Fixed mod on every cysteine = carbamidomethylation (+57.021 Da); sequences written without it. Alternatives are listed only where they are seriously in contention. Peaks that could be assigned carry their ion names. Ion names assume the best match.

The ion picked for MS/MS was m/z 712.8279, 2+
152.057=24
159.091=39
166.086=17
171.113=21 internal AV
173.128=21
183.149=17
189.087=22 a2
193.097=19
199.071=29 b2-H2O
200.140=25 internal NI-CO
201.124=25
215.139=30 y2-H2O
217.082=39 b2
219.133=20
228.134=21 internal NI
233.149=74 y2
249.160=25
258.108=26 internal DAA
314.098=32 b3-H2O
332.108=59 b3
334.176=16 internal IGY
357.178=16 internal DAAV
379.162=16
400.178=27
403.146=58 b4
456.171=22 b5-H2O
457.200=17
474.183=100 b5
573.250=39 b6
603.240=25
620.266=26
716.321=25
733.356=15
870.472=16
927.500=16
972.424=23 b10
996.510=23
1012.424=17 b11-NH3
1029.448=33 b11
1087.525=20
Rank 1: DTDAAVGDNIGYIT (prob. 99%)
Precursor mass error: -3.8 ppm | Matched intensity: 62% | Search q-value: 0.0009 | Protein match: Actin-related protein 2/3 complex subunit 2 (Arpc2, Q9CVB6) | Organism: Mus musculus | Termini: one end was not made by the enzyme | Residues the ladder does not order: D1-T2, G7-I10, I13-T14

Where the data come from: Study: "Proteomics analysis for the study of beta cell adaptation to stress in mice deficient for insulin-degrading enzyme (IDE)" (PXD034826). Biological source: Mus musculus. Recorded for this sample: strain: NOD; material: pancreatic islets. The sample was digested using trypsin. Instrument of acquisition: timsTOF. Charge deconvolution was applied to those fragments whose charge was readable.